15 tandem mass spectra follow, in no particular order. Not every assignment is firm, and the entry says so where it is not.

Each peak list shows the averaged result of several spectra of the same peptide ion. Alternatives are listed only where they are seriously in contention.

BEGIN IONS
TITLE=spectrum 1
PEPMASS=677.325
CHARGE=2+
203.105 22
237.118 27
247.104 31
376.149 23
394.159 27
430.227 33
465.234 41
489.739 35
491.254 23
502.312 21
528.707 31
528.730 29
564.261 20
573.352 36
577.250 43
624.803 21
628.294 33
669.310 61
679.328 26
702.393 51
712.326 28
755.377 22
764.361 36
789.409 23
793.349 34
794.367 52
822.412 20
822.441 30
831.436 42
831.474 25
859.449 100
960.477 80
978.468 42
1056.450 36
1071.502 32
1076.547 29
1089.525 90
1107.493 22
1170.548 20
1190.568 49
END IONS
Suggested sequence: YTEEEEALEIK
Estimated probability: 99%
Mods: none
Molecular formula: C59H92N12O24
Explained peaks: 1089.525: y9, 960.477: y8, 702.393: y6, 1190.568: y10, 831.436: y7, 573.352: y5, 1071.502: y9-H2O, 247.104: b2-H2O, 237.118: a2, 394.159: b3, 376.149: b3-H2O, 502.312: y4

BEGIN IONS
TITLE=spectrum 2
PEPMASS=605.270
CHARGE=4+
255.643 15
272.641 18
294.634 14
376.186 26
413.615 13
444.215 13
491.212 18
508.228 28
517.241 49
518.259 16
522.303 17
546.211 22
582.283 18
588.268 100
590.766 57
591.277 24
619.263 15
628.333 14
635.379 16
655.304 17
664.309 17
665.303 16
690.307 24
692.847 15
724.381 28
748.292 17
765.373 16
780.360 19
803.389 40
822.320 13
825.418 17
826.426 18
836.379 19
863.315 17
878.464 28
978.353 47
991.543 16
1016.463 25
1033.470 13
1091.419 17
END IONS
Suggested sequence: VHHNMAITEFFLDDC[Carbamidomethyl]PDSNR
Estimated probability: 99%
Mods: carbamidomethylation on C15
Molecular formula: C103H152N30O34S2
Explained peaks: 588.268: y5, 590.766: b10++, 517.241: b9++, 978.353: y8, 803.389: b7, 508.228: b9-H2O++, 376.186: y3, 1016.463: b9-NH3, 591.277: a5, 690.307: b6, 546.211: y9++, 491.212: y4, 664.309: b11++, 748.292: y6, 655.304: b11-H2O++, 1091.419: y9, 863.315: y7, 619.263: b5, 294.634: y5++, 1033.470: b9, 444.215: b8-NH3++

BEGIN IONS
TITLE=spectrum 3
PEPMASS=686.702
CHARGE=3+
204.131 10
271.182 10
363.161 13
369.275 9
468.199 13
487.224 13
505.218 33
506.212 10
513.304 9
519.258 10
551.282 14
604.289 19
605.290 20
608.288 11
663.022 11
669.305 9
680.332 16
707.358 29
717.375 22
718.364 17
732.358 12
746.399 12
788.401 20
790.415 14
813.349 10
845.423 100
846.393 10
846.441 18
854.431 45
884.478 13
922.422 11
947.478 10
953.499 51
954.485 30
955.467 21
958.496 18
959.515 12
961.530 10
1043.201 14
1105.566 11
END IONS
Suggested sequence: VPGVAPDAFVFLGALVEGDGK
Estimated probability: 99%
Mods: none
Molecular formula: C96H148N22O28
Explained peaks: 845.423: y9, 953.499: b10, 854.431: b9, 505.218: y5, 707.358: b8, 717.375: y7, 788.401: y8, 604.289: y6, 958.496: y10, 959.515: y10 13C, 1105.566: y11, 204.131: y2

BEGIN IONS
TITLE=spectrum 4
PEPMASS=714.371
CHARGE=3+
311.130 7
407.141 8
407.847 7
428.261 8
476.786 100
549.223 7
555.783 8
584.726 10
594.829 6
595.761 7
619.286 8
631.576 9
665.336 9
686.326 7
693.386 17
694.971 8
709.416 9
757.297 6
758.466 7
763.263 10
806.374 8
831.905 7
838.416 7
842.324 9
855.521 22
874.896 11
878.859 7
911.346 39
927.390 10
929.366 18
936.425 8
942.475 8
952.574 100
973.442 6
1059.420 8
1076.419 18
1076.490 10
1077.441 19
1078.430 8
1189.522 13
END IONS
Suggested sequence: YVEGDMFSFIPPAQTVVLK
Estimated probability: 90%
Mods: none
Molecular formula: C101H153N21O28S
Explained peaks: 476.786: y9++, 952.574: y9, 911.346: b8-H2O, 855.521: y8, 1076.419: b9, 929.366: b8, 1189.522: b10, 842.324: b7, 428.261: y8++, 838.416: y15-NH3++, 758.466: y7

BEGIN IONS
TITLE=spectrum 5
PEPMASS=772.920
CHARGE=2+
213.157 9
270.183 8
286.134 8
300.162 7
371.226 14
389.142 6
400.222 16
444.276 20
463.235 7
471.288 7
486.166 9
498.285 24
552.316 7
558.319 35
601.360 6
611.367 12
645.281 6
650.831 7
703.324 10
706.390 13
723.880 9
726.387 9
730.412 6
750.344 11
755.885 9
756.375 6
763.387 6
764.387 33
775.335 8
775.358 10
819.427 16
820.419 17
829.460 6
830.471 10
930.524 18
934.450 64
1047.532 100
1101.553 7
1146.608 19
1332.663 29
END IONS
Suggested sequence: VIGEVIDNFNPTVK
Estimated probability: 99%
Mods: none
Molecular formula: C70H113N17O22
Explained peaks: 1047.532: y9, 934.450: y8, 558.319: y5, 764.387: precursor-NH3++, 1332.663: y12, 498.285: b5, 444.276: y4, 1146.608: y10, 820.419: y7 13C, 819.427: y7, 611.367: b6, 726.387: b7, 213.157: b2, 270.183: b3, 286.134: int(GEV), 1101.553: b10

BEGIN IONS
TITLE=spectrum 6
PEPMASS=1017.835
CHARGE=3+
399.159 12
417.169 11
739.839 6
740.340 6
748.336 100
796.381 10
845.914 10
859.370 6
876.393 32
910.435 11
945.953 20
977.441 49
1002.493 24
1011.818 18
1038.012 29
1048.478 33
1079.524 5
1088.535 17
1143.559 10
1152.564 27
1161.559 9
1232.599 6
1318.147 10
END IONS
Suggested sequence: WTEPGQEIDVHSVIVEALATQPNDSTSK
Estimated probability: 90%
Mods: none
Molecular formula: C132H207N35O48
Explained peaks: 748.336: y7, 977.441: y9, 1048.478: y10, 876.393: y8, 1038.012: b19++, 1152.564: b21++, 1002.493: b18++, 945.953: b17++, 1011.818: precursor-H2O+++, 1088.535: b20++, 399.159: b3-H2O, 417.169: b3, 910.435: b16++, 796.381: b14++, 845.914: b15++, 1143.559: y11-H2O, 1318.147: y25++, 1161.559: y11, 740.340: b13++ 13C, 859.370: y8-NH3, 739.839: b13++, 1232.599: y12, 1079.524: b20-H2O++

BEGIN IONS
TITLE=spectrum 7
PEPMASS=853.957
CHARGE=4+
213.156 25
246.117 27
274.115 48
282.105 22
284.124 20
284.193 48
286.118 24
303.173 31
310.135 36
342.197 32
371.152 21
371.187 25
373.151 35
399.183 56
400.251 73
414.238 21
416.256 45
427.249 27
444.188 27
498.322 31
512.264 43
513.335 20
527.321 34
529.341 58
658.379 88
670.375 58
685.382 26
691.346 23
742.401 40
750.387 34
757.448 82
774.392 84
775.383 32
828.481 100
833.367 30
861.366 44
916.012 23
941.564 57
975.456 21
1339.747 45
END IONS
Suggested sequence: VLAELPPDSFGPYIISMATAPSDVLAVELLQR
Estimated probability: 90%
Mods: none
Molecular formula: C156H250N36O47S
Explained peaks: 828.481: y7, 658.379: y5, 757.448: y6, 529.341: y4, 670.375: y12++, 941.564: y8, 399.183: int(PSDV), 284.193: b3, 416.256: y3, 1339.747: y12, 512.264: int(PSDVL), 310.135: int(PPD), 342.197: int(VEL), 303.173: y2, 427.249: int(LAEL), 213.156: b2, 371.152: int(APSD)

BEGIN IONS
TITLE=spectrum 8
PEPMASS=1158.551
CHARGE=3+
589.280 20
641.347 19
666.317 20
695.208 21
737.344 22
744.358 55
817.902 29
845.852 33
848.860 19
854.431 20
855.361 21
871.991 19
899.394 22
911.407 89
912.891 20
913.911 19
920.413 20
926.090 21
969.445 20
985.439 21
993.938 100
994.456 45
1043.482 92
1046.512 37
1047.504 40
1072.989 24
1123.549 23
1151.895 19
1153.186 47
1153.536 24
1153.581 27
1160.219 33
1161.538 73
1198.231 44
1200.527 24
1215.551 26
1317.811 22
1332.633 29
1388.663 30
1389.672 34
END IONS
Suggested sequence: VPSAQGVQSDN[Deamidated]DPNNTTIFVGGLDPNVTEDMLK
Estimated probability: 30%
Not ruled out: VPSAQGVQSDNDPNN[Deamidated]TTIFVGGLDPNVTEDMLK [30%]; VPSAQGVQSDNDPN[Deamidated]NTTIFVGGLDPNVTEDMLK [25%]
Localization is not certain.
Explained peaks (top candidate): 1161.538: y10, 1047.504: y9 13C, 1046.512: y9, 1389.672: y13 13C, 1388.663: y13, 817.902: y15++, 854.431: b9

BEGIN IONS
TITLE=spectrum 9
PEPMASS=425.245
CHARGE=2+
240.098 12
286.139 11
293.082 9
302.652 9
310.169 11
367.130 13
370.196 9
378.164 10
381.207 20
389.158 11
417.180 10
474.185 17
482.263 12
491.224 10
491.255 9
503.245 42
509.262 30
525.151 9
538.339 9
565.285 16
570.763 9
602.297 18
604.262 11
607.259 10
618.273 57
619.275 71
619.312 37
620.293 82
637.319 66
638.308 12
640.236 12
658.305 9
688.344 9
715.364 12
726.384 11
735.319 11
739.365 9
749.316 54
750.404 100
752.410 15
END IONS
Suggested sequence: VLQQAYK
Estimated probability: 99%
Mods: none
Molecular formula: C39H64N10O11
Explained peaks: 750.404: y6, 620.293: y5-NH3, 637.319: y5, 509.262: y4, 381.207: y3, 310.169: y2, 370.196: int(LQQ), 491.255: y4-H2O

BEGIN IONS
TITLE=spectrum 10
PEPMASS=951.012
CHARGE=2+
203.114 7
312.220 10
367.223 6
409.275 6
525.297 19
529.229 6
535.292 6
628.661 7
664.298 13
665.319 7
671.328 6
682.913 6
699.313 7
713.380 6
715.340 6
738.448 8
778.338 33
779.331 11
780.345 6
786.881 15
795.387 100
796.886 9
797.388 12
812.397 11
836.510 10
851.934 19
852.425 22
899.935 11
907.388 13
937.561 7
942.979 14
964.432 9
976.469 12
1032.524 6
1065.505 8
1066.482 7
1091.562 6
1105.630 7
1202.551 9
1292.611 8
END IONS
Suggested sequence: VVLPLSQVTSVNPSSSMR
Estimated probability: 90%
Mods: none
Molecular formula: C81H141N23O27S
Explained peaks: 795.387: y15++, 778.338: y7, 852.425: y16++ 13C, 525.297: int(PLSQV), 851.934: y16++, 786.881: y15-NH3++, 664.298: y6, 779.331: y7 13C, 836.510: b8, 312.220: b3, 964.432: y9, 1292.611: y12, 1065.505: y10, 937.561: b9, 1105.630: b11-H2O, 409.275: b4, 780.345: y7 13C2

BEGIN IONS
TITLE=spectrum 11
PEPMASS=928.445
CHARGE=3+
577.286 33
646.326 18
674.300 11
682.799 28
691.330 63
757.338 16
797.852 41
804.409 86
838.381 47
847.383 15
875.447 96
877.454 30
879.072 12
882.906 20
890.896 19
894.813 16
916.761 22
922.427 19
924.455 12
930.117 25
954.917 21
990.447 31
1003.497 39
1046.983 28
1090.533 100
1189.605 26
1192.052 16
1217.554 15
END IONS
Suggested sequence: YKPNMEPDELFETVSQALNSSIDR
Estimated probability: 90%
Mods: none
Molecular formula: C120H187N31O43S
Explained peaks: 1090.533: y10, 875.447: y8, 804.409: y7, 691.330: y6, 838.381: b14-H2O++, 797.852: b13++, 1003.497: y9, 577.286: y5, 990.447: b17++, 1046.983: b18++, 682.799: b11++, 1189.605: y11, 954.917: b16++, 890.896: b15++, 922.427: precursor-H2O+++, 1217.554: b10, 847.383: b14++, 674.300: y6-NH3

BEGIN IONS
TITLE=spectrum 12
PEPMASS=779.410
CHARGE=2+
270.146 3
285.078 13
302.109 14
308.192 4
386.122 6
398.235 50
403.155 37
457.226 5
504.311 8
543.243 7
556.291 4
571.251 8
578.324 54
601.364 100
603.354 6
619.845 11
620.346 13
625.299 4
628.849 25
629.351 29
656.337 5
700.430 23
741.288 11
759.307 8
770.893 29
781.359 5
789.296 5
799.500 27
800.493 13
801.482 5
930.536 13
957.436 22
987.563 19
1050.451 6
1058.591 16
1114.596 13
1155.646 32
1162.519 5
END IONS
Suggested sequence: WDTPAGMVVPPLFK
Estimated probability: 99%
Mods: none
Molecular formula: C75H112N16O18S
Explained peaks: 601.364: y5, 578.324: y11++, 403.155: b3, 1155.646: y11, 770.893: precursor-NH3++, 629.351: y12++ 13C, 799.500: y7, 628.849: y12++, 700.430: y6, 957.436: b9, 987.563: y9, 1058.591: y10, 302.109: b2, 800.493: y7 13C, 930.536: y8, 620.346: y12-H2O++ 13C, 741.288: b7-H2O, 619.845: y12-H2O++, 571.251: b5, 504.311: y4, 759.307: b7, 543.243: a5, 308.192: int(PPL), 270.146: int(TPA)

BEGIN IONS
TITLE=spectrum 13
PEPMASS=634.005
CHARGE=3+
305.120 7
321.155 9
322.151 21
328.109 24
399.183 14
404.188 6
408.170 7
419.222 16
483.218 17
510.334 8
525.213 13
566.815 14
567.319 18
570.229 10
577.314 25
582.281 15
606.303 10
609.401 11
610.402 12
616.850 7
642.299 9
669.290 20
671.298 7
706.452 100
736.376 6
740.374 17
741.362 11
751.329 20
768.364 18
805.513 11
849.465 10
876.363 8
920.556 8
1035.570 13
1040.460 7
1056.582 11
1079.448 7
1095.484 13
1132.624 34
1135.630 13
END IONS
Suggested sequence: WYGYVVPDDVPVLLHK
Estimated probability: 99%
Mods: none
Molecular formula: C93H134N20O23
Explained peaks: 706.452: y6, 1132.624: y10, 328.109: int(PDD), 322.151: a2, 669.290: b5, 567.319: y10++ 13C, 768.364: b6, 483.218: int(YGYV), 740.374: a6, 419.222: int(GYVV), 566.815: y10++, 1035.570: y9, 805.513: y7, 609.401: y5, 570.229: b4, 510.334: y4, 920.556: y8

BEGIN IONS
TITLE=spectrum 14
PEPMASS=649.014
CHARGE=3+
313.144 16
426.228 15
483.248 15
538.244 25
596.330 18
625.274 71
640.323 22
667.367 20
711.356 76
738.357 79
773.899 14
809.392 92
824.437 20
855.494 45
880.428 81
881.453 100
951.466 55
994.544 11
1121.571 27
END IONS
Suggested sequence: VAVEPSGAIGLAAALSDEFK
Estimated probability: 99%
Mods: none
Molecular formula: C87H141N21O29
Explained peaks: 881.453: b10, 809.392: y7, 880.428: y8, 738.357: y6, 711.356: b8, 625.274: y5, 951.466: y9, 1121.571: y11, 538.244: y4, 640.323: b7, 824.437: b9, 313.144: y5++, 426.228: int(PSGAI), 483.248: int(PSGAIG), 773.899: y16++, 994.544: b11

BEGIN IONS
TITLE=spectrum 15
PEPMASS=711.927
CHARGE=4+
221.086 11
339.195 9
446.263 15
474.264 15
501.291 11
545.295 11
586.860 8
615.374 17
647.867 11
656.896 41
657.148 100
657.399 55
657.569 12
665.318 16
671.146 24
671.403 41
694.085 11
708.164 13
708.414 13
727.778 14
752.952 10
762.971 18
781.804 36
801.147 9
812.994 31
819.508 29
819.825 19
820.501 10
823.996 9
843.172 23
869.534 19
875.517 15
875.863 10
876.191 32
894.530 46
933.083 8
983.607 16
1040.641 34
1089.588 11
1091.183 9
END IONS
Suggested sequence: YGPALYTLTKLVLAIRLYLHVSLAR
Estimated probability: 90%
Mods: none
Molecular formula: C136H222N34O32
Explained peaks: 657.148: y23++++ 13C, 657.399: y23++++ 13C2, 894.530: y24+++, 656.896: y23++++, 671.403: y24++++ 13C, 781.804: y20+++, 819.508: y21+++, 671.146: y24++++, 843.172: y22+++, 762.971: y13++, 665.318: b6, 983.607: y17++, 446.263: y4, 875.517: y23+++, 708.414: b13-H2O++, 221.086: b2, 752.952: b14++, 875.863: y23+++ 13C, 339.195: int(GPAL), 933.083: y16++

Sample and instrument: The sample material stems from Zea mays. MS2 fragmentation method: CID.